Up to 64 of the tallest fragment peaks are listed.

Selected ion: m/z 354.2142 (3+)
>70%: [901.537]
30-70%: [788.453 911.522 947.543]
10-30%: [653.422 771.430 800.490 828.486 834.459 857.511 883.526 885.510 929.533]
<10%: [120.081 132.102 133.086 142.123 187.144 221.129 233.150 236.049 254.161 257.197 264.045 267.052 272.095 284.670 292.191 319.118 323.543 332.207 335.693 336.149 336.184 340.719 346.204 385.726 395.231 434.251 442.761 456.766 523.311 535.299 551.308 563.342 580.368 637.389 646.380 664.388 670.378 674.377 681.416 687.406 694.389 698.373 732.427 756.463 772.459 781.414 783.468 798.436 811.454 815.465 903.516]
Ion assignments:
y_1 +L: 132.102
y_2 +T: 233.150
y_6: 694.389
y_8 +PR: 947.543
b_5: 580.368
b_6 +T: 681.416
b_7 +F: 828.486
b_8 +T: 929.533
b_5-NH3: 563.342
b_6-NH3: 664.388
b_6-H2O++: 332.207
b_7-NH3: 811.454
b_8-H2O: 911.522
a_6: 653.422
a_7: 800.490
a_8: 901.537
imm F: 120.081
Candidate: LPRGRTFTL
Probability correct: 0.99
Mods: none
Matched intensity: 57%
Cleavages seen: 6 of 8
Observed mass: 1059.621 Da

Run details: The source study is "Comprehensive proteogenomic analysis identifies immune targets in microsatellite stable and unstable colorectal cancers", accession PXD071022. The sample was taken from Homo sapiens. Conditions of this sample: material: primary tumor tissue (colon); clinical group: colorectal signet ring cell carcinoma; extract: HLA class I peptides (W6/32 immunoprecipitation). Note that the peptides were measured with no protease digestion. Acquisition instrument: Orbitrap Ascend.